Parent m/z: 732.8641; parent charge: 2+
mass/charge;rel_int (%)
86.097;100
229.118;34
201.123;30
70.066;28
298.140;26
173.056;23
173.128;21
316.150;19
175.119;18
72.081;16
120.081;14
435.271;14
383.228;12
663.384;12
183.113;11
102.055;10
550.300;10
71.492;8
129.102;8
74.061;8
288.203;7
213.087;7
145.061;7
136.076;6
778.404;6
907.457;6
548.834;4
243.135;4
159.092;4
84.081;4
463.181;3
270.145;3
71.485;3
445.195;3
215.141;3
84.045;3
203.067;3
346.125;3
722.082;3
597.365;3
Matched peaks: y1 +R 175.119 | y2 +L 288.203 | y3 +F 435.271 | y4 +D 550.300 | y5 +L 663.384 | y6 +D 778.404 | y7 +E 907.457 | b2 +LD 229.118 | b3 +S 316.150 | b3-H2O 298.140 | a2 201.123 | internal-DS 203.067 | internal-LE-CO 215.141 | internal-LE 243.135 | internal-DSLE 445.195 | immonium E-H2O 84.045 | immonium L/I 86.097 | immonium E 102.055 | immonium F 120.081
Shortlist:
  LDSLEEDLDFLR (almost certain, 99%)
Molecular formula: C64H101N15O24 | Calculated monoisotopic mass: 1463.7144 Da | Error: -0.5 ppm | Matched intensity: 63% | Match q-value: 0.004 | Source protein: Prefoldin subunit 3 (VBP1, P61758) | Precursor neutral mass: 1463.714 Da | Specificity: one end was not made by the enzyme | Residues whose order the peaks leave open: L1-D2, L4-E5

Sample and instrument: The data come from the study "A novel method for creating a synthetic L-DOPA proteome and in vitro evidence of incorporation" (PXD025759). organism=Homo sapiens. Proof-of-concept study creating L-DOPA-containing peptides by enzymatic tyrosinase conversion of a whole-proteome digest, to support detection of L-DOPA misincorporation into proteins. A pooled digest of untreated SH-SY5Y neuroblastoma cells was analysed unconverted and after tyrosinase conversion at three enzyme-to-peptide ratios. Sample conditions: strain: SH-SY5Y; material: cell lysate tryptic digest (pooled, untreated cells); treatment: tyrosinase conversion; dose: tyrosinase:peptide 2:1. Cleavage enzyme: trypsin. The spectra were recorded on Q Exactive.